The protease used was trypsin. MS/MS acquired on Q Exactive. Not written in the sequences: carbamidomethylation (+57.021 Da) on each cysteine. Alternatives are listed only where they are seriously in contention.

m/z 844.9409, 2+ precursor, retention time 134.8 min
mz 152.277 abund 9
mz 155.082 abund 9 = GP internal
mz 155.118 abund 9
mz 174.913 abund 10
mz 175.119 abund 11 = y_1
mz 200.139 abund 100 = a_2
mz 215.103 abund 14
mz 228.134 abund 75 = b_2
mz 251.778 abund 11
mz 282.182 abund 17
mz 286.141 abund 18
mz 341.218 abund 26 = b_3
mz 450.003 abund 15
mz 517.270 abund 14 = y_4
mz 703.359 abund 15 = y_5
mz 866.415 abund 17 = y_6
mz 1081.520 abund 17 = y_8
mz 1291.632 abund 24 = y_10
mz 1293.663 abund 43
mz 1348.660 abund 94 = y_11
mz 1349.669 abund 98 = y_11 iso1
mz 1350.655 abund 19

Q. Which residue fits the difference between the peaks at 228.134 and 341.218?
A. A gap of 113.084 fits leucine or isoleucine (L/I), residue mass 113.084.

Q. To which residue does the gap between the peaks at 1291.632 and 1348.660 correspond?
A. Measured gap 57.028 versus residue mass 57.021: a match to glycine (G).

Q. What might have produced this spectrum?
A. NLIGPLNTYWENVR
Probability: 0.99